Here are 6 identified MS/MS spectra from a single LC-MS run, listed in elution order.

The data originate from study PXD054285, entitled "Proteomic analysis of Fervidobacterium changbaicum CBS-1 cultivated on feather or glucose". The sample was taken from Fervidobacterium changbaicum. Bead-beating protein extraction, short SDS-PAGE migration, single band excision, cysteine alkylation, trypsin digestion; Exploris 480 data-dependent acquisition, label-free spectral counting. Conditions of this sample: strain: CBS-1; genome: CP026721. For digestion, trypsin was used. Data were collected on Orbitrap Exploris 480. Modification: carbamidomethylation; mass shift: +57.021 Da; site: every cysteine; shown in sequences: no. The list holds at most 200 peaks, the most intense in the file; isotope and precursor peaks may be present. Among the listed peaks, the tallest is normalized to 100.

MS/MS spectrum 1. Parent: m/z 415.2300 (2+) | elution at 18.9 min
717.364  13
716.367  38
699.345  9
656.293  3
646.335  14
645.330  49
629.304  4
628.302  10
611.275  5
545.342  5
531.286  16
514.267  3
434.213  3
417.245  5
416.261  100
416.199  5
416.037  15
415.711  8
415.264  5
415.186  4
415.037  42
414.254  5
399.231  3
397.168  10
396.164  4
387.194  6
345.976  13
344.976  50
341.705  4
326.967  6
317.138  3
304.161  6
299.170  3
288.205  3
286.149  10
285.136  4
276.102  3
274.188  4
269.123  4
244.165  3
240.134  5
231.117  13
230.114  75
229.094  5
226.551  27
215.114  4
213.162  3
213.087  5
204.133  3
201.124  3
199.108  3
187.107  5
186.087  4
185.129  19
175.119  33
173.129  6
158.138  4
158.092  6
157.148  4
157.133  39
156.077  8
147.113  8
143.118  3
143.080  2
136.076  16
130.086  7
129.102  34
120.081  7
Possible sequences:
  LANNLER [secure, 99%]
PTMs: none; Elemental formula: C34H60N12O12; Error: +0.1 ppm; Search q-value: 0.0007; Protein's organism: Fervidobacterium changbaicum; Precursor neutral mass: 828.445 Da
Assignments: 157.133 -> a2+, 158.092 -> y1-NH3+, 158.138 -> a2+ 13C, 175.119 -> y1+, 185.129 -> b2+, 186.087 -> internal-AN, 229.094 -> internal-NN, 286.149 -> y2-H2O+, 299.170 -> b3+, 304.161 -> y2+, 399.231 -> y3-H2O+, 417.245 -> y3+, 514.267 -> y4-NH3+, 531.286 -> y4+, 628.302 -> y5-NH3+, 629.304 -> y5-NH3+ 13C, 645.330 -> y5+, 646.335 -> y5+ 13C, 699.345 -> y6-NH3+, 716.367 -> y6+, 717.364 -> y6+ 13C

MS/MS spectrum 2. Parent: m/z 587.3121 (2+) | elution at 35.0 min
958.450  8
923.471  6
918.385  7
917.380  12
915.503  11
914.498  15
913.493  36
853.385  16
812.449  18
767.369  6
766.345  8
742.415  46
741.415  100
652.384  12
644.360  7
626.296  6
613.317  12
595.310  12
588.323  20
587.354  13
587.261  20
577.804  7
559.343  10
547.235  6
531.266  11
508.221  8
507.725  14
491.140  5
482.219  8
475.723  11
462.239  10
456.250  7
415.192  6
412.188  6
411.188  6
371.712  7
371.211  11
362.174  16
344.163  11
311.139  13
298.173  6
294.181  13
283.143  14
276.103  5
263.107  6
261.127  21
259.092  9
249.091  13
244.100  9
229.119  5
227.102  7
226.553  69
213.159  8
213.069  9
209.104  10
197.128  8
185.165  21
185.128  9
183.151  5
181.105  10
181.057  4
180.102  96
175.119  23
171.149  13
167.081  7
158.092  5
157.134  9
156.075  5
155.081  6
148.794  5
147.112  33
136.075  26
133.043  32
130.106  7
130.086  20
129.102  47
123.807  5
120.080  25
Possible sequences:
  LM(ox)TAPPSEALK [secure, 99%]
PTMs: oxidation on M2; Elemental formula: C51H88N12O17S; Error: -1.2 ppm; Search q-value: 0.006; Protein's organism: Fervidobacterium changbaicum; Precursor neutral mass: 1172.610 Da
Assignments: 129.102 -> y1-H2O+, 130.086 -> y1-NH3+, 130.106 -> y1-H2O+ 13C, 147.112 -> y1+, 197.128 -> b2-CH4SO+, 261.127 -> b2+, 298.173 -> b3-CH4SO+, 344.163 -> b3-H2O+, 362.174 -> b3+, 371.211 -> y7++, 371.712 -> y7++ 13C, 411.188 -> internal-PPSE, 595.310 -> internal-PPSEAL, 644.360 -> y6+, 741.415 -> y7+, 742.415 -> y7+ 13C, 812.449 -> y8+, 913.493 -> y9+, 914.498 -> y9+ 13C, 915.503 -> y9+ 13C2

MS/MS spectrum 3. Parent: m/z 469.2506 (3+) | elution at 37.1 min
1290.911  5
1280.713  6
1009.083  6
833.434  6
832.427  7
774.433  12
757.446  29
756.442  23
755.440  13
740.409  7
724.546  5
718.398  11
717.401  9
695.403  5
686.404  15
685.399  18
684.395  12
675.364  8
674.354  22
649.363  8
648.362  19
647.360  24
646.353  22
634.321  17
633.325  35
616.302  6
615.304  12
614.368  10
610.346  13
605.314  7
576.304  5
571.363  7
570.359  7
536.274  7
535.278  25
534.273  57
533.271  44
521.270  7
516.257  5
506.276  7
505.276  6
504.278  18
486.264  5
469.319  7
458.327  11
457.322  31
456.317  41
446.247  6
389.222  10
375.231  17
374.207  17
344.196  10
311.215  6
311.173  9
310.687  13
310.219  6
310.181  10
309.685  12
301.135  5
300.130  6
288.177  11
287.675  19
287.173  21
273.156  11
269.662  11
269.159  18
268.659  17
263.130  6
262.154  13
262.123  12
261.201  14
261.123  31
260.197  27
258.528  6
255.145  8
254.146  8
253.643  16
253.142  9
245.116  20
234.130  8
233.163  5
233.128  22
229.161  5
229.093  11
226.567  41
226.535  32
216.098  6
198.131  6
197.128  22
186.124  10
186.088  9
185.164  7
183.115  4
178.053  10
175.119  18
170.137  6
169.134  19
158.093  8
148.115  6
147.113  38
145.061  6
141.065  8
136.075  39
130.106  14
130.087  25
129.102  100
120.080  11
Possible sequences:
  KM(ox)IVEGVEEISR [probable, 90%]
PTMs: oxidation on M2; Elemental formula: C59H104N16O21S; Error: +1.2 ppm; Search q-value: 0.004; Protein's organism: Fervidobacterium changbaicum; Precursor neutral mass: 1404.730 Da
Assignments: 158.093 -> y1-NH3+, 175.119 -> y1+, 262.154 -> y2+, 375.231 -> y3+, 389.222 -> b3+, 486.264 -> y4-H2O+, 504.278 -> y4+, 516.257 -> b9++, 615.304 -> y5-H2O+, 616.302 -> y5-H2O+ 13C, 633.325 -> y5+, 674.354 -> b6+

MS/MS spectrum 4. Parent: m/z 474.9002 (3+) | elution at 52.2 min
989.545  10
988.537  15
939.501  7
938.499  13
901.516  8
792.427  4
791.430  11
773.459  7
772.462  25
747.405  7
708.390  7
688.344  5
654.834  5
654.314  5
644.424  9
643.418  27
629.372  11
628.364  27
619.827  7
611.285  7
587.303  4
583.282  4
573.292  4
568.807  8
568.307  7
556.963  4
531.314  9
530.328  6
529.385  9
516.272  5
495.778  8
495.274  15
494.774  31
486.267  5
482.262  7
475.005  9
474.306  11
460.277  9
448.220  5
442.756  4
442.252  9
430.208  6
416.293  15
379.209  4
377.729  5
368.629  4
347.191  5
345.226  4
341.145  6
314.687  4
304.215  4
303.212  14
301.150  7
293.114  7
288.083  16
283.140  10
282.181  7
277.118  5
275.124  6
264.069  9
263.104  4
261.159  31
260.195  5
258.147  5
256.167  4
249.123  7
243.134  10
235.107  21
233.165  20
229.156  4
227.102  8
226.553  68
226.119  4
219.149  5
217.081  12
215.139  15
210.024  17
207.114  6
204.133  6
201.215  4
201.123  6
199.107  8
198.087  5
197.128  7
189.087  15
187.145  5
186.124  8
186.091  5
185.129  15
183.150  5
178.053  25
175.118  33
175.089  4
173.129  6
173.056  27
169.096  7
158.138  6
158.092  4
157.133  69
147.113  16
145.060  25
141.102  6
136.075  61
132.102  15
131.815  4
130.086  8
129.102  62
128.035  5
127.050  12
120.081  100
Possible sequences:
  DGDFSEENLIKR [secure, 99%]
PTMs: none; Elemental formula: C60H95N17O23; Error: +0.1 ppm; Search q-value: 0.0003; Protein's organism: Fervidobacterium changbaicum; Precursor neutral mass: 1421.679 Da
Assignments: 120.081 -> F immonium, 145.060 -> a2+, 158.092 -> y1-NH3+, 173.056 -> b2+, 175.118 -> y1+, 288.083 -> b3+, 303.212 -> y2+, 304.215 -> y2+ 13C, 377.729 -> y6-H2O++, 379.209 -> y9+++, 416.293 -> y3+, 442.252 -> y7-H2O++, 442.756 -> y7-H2O++ 13C, 486.267 -> y8-NH3++, 494.774 -> y8++, 495.274 -> y8++ 13C, 495.778 -> y8++ 13C2, 529.385 -> y4+, 568.307 -> y9++, 568.807 -> y9++ 13C, 643.418 -> y5+, 644.424 -> y5+ 13C, 772.462 -> y6+, 773.459 -> y6+ 13C, 901.516 -> y7+, 988.537 -> y8+, 989.545 -> y8+ 13C

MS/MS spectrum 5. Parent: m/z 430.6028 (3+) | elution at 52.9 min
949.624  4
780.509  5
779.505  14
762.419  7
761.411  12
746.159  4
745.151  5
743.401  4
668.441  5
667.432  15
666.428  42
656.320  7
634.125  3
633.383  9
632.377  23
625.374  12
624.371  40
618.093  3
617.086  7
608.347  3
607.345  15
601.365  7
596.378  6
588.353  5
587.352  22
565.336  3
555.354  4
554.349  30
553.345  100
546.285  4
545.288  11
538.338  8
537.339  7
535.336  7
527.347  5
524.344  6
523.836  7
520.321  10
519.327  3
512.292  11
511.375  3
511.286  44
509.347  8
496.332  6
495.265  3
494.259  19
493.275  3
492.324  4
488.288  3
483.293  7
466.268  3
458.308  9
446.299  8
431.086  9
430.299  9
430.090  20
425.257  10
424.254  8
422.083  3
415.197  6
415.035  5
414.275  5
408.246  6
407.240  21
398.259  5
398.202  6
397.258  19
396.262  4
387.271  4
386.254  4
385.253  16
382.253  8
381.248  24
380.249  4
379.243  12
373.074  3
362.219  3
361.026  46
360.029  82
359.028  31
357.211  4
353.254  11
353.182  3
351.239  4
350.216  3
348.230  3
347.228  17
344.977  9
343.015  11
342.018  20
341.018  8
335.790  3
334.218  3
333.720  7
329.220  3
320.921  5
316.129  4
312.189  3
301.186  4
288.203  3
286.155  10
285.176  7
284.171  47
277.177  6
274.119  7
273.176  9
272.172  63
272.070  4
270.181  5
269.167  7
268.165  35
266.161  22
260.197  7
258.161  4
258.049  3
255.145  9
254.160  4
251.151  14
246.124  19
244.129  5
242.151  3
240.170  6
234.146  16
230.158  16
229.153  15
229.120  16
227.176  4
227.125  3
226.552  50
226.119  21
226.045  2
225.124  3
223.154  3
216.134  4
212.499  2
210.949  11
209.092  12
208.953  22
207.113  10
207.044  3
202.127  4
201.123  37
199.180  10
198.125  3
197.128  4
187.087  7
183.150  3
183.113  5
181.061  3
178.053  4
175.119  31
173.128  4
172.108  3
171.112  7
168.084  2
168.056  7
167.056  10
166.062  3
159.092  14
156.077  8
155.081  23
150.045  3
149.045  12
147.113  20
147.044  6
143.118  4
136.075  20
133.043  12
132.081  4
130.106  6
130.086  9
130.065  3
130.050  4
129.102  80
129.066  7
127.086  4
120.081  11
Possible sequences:
  DKPGILIGVLHK [secure, 99%]
PTMs: none; Elemental formula: C60H104N16O15; Error: -0.1 ppm; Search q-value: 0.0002; Protein's organism: Fervidobacterium changbaicum; Precursor neutral mass: 1288.787 Da
Assignments: 129.102 -> y1-H2O+, 130.086 -> y1-NH3+, 147.113 -> y1+, 216.134 -> a2+, 226.119 -> b2-H2O+, 244.129 -> b2+, 266.161 -> y2-H2O+, 268.165 -> internal-PGI, 269.167 -> internal-PGI 13C, 270.181 -> internal-IGV, 277.177 -> y5++, 284.171 -> y2+, 285.176 -> y2+ 13C, 333.720 -> y6++, 334.218 -> y6++ 13C, 350.216 -> internal-VLH, 379.243 -> y3-H2O+, 380.249 -> y3-H2O+ 13C, 381.248 -> internal-PGIL, 382.253 -> internal-PGIL 13C, 396.262 -> internal-KPGI, 397.258 -> y3+, 398.202 -> b4+, 398.259 -> y3+ 13C, 407.240 -> internal-GVLH, 408.246 -> internal-GVLH 13C, 483.293 -> a5+, 493.275 -> b5-H2O+, 494.259 -> b5-NH3+, 495.265 -> b5-NH3+ 13C, 496.332 -> y4+, 511.286 -> b5+, 512.292 -> b5+ 13C, 523.836 -> y10++, 553.345 -> y5+, 554.349 -> y5+ 13C, 555.354 -> y5+ 13C2, 596.378 -> a6+, 607.345 -> b6-NH3+, 608.347 -> b6-NH3+ 13C, 624.371 -> b6+, 625.374 -> b6+ 13C, 666.428 -> y6+, 667.432 -> y6+ 13C, 668.441 -> y6+ 13C2, 779.505 -> y7+, 780.509 -> y7+ 13C, 949.624 -> y9+

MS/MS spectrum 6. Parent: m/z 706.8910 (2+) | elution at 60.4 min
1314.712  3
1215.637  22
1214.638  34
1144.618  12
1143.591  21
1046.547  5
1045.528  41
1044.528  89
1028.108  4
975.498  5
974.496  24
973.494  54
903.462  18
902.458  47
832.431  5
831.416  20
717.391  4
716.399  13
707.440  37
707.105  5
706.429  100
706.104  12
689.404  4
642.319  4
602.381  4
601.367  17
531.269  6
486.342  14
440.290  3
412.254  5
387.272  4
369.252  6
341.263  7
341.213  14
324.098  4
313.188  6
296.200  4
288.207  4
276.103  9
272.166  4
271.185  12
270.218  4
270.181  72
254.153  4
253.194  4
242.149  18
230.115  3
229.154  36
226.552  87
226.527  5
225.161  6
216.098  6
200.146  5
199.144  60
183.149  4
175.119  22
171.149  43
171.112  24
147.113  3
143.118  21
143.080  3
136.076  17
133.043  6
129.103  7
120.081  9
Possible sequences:
  VVAVAAADDDVVLR [secure, 99%]
PTMs: none; Elemental formula: C61H105N17O21; Error: +0.3 ppm; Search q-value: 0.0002; Protein's organism: Fervidobacterium changbaicum; Precursor neutral mass: 1411.767 Da
Assignments: 143.080 -> internal-AA, 143.118 -> internal-VA-CO, 171.112 -> internal-VA, 171.149 -> a2+, 175.119 -> y1+, 199.144 -> b2+, 200.146 -> b2+ 13C, 242.149 -> internal-AVA, 270.181 -> b3+, 271.185 -> b3+ 13C, 288.207 -> y2+, 313.188 -> internal-AVAA, 369.252 -> b4+, 387.272 -> y3+, 440.290 -> b5+, 486.342 -> y4+, 601.367 -> y5+, 716.399 -> y6+, 831.416 -> y7+, 902.458 -> y8+, 903.462 -> y8+ 13C, 973.494 -> y9+, 974.496 -> y9+ 13C, 975.498 -> y9+ 13C2, 1044.528 -> y10+, 1045.528 -> y10+ 13C, 1143.591 -> y11+, 1214.638 -> y12+, 1215.637 -> y12+ 13C